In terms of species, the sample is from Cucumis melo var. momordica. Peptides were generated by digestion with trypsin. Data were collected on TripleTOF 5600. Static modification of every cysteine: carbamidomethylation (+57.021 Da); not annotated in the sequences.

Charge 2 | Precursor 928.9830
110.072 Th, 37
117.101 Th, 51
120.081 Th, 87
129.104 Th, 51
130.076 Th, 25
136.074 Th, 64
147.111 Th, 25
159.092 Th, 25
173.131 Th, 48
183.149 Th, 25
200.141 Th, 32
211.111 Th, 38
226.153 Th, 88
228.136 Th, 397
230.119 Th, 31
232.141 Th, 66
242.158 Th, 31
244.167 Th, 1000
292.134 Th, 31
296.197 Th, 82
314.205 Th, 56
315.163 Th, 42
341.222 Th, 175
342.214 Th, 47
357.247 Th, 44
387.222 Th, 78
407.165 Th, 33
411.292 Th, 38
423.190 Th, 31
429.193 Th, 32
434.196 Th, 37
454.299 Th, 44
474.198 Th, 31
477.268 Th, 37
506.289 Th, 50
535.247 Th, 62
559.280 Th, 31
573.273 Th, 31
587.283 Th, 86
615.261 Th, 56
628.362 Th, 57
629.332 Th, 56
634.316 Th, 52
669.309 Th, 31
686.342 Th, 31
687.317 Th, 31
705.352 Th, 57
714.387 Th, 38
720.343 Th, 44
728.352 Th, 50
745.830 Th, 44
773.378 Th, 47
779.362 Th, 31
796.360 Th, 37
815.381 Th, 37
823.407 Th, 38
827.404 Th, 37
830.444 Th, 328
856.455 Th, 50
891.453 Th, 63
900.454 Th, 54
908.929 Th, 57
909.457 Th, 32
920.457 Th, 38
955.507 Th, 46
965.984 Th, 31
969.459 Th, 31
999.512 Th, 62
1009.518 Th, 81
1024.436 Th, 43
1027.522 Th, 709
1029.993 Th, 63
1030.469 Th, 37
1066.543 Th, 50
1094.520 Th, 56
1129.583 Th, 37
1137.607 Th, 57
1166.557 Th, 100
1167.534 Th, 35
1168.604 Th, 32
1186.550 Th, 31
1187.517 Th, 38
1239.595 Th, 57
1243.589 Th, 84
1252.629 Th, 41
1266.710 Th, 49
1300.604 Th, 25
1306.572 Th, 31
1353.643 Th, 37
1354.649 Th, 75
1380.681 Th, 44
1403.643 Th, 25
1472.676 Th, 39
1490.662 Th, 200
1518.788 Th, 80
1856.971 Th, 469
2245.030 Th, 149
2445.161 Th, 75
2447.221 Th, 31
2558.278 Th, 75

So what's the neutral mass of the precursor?
By the relation M = (m/z − 1.00728) × 2, M is 1855.951 Da.

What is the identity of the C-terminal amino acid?
Lysine, i.e. K.

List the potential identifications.
VTLYQDAHVPDNFIPK - 0.99

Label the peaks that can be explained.
147.111 y1
244.167 y2
357.247 y3
830.444 y7
1137.607 y10
1252.629 y11
1380.681 y12
314.205 b3
477.268 b4
720.343 b6
1027.522 b9
1239.595 b11
1353.643 b12
226.153 y2-H2O
296.197 b3-H2O
773.378 b7-H2O
1009.518 b9-H2O
173.131 a2
920.457 p-NH3²⁺
474.198 PDNF internal
587.283 PDNFI internal
110.072 imm. H
120.081 imm. F
136.074 imm. Y

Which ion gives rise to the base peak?
It is y2 at m/z 244.167: the last 2 residues (PK), charge 1+.

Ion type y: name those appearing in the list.
y1, y2, y3, y7, y10, y11 and y12.